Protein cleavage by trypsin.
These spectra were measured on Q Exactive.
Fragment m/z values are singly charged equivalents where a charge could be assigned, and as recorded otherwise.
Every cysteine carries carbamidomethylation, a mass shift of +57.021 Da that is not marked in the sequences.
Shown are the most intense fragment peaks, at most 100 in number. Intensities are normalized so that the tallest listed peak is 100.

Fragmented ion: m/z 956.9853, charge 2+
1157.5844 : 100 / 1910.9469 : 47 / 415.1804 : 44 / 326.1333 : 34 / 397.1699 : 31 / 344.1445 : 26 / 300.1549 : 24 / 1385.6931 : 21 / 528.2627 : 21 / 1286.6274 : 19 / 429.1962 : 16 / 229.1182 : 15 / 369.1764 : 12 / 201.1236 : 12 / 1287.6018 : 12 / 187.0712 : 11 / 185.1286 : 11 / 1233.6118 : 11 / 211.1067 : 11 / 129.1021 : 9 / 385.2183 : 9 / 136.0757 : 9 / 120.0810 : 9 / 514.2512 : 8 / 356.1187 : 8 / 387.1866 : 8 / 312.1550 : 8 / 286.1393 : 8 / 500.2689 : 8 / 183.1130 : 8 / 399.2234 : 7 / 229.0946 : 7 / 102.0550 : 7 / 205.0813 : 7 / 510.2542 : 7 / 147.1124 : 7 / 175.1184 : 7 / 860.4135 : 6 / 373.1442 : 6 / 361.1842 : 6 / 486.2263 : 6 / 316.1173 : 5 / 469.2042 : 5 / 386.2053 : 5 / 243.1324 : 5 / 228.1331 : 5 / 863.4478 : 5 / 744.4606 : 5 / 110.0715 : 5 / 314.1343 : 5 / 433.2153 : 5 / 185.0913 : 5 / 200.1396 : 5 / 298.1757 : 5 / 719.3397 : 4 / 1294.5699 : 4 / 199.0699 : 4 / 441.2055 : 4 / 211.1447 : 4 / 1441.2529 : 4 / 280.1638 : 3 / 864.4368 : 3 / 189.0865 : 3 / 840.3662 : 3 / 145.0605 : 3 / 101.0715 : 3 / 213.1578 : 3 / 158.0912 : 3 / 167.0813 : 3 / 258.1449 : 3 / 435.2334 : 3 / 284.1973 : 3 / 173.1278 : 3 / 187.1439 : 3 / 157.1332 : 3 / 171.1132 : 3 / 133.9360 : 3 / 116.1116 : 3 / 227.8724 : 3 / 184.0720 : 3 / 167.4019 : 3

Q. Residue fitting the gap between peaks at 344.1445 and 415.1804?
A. The separation is 71.0359, consistent with alanine (A) at residue mass 71.0371.

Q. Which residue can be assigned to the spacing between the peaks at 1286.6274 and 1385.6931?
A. Observed 99.0657, residue mass 99.0684, matched to valine (V).

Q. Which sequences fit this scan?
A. EVDAIVEPSLSQVNAGER, 99%

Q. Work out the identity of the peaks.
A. 175.1184 y1 | 361.1842 y3 | 860.4135 y8 | 1157.5844 y11 | 1286.6274 y12 | 1385.6931 y13 | 229.1182 b2 | 344.1445 b3 | 415.1804 b4 | 528.2627 b5 | 158.0912 y1-NH3 | 211.1067 b2-H2O | 326.1333 b3-H2O | 397.1699 b4-H2O | 510.2542 b5-H2O | 102.0550 a1 | 201.1236 a2 | 387.1866 a4 | 500.2689 a5 | 157.1332 int(AI-CO) | 167.0813 int(PS-H2O) | 185.0913 int(PS) | 185.1286 int(AI) | 187.0712 int(DA) | 200.1396 int(QV-CO) | 213.1578 int(IV) | 228.1331 int(QV) | 280.1638 int(PSL-H2O) | 284.1973 int(AIV) | 286.1393 int(VDA) | 298.1757 int(PSL) | 300.1549 int(DAI) | 314.1343 int(EPS) | 399.2234 int(VDAI) | 101.0715 imm Q

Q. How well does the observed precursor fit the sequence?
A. The computed m/z is 956.9842; the error is therefore +1.2 ppm.

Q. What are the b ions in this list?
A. b2, b3, b4 and b5.

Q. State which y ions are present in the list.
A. y1, y3, y8, y11, y12 and y13.

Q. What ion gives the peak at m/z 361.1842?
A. Assignment for m/z 361.1842: y3, i.e. the last 3 residues (GER), charge 1+.